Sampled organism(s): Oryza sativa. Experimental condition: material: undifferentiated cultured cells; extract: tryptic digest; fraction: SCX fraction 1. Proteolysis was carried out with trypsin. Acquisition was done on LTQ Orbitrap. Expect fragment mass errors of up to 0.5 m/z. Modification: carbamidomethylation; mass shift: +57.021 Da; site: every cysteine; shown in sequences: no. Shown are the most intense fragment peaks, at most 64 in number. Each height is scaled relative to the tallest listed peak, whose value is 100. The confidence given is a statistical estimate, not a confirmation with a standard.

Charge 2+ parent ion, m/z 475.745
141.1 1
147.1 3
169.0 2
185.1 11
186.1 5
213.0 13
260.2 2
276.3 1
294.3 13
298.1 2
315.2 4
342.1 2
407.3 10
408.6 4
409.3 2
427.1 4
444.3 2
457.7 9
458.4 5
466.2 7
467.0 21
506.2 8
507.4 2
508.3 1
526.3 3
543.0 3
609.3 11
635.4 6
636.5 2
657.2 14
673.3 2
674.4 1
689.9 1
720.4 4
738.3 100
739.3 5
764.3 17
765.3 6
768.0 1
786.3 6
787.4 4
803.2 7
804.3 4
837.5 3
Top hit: LVEEADFK (prob. 0.98)
PTMs: none
Formula: C43H67N9O15
Theoretical neutral mass: 949.4757 Da
Bond coverage: 5 of 7
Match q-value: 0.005
Peak annotations: y1 = 147.1, a2 = 185.1, b2 = 213.0, y2 = 294.3, b3 = 342.1, parent-H2O++ = 467.0, y5 = 609.3, b6 = 657.2, y6 = 738.3, y6 isotope = 739.3, b7-H2O = 786.3, b7-H2O isotope = 787.4, y7 = 837.5